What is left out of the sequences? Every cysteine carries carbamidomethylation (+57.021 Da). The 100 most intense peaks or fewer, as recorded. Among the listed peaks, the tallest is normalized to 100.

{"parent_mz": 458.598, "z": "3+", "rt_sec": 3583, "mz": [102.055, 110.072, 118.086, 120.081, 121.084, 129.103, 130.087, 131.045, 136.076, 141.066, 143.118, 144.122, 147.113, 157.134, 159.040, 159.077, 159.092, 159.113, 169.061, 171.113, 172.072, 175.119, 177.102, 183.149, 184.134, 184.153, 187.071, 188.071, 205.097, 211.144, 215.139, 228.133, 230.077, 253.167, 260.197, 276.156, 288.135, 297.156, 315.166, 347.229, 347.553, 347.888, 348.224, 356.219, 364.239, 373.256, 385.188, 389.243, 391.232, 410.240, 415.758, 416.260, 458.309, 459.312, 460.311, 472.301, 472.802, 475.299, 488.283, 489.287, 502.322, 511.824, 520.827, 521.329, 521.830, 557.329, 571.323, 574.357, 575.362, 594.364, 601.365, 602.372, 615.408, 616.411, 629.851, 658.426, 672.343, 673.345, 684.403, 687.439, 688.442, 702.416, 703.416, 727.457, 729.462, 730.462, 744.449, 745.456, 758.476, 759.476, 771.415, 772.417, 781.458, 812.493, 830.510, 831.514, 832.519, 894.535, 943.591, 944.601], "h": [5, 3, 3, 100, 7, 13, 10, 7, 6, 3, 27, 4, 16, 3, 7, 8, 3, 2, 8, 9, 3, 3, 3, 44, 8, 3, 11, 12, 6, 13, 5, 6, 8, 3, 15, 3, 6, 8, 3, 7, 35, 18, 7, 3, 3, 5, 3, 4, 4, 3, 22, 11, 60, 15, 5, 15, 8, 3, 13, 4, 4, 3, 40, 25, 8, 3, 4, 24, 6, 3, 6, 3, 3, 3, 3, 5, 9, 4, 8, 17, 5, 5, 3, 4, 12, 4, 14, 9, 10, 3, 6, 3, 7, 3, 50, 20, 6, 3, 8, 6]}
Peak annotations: 102.055 -> a1, 120.081 -> immonium F, 121.084 -> immonium F isotope, 129.103 -> y1-H2O, 130.087 -> y1-NH3, 147.113 -> y1, 159.077 -> a2, 169.061 -> b2-H2O, 177.102 -> internal GF-CO, 183.149 -> internal PI-CO, 184.153 -> internal PI-CO isotope, 187.071 -> b2, 205.097 -> internal GF, 211.144 -> internal PI, 215.139 -> internal IT, 260.197 -> y2, 347.553 -> y9 3+, 347.888 -> y9 3+ isotope, 348.224 -> y9 3+ 2nd isotope, 389.243 -> y3, 415.758 -> y7 2+, 416.260 -> y7 2+ isotope, 472.301 -> y8 2+, 472.802 -> y8 2+ isotope, 511.824 -> y9-H2O 2+, 520.827 -> y9 2+, 521.329 -> y9 2+ isotope, 521.830 -> y9 2+ 2nd isotope, 594.364 -> y10 2+, 658.426 -> y5, 729.462 -> y6, 730.462 -> y6 isotope, 812.493 -> y7-H2O, 830.510 -> y7, 831.514 -> y7 isotope, 832.519 -> y7 2nd isotope, 943.591 -> y8, 944.601 -> y8 isotope
Plausible peptides:
1) EGFPITAIREIK (50%)
2) EGFPITALREIK (50%)
The I/L forms fit the peaks equally well.

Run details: Sample origin: Homo sapiens. Conditions of this sample: strain: U2OS; treatment: untreated; time: 0 h; extract: His10-SUMO-2 conjugate purification (denaturing). The peptides result from digestion with trypsin. MS2 fragmentation method: HCD.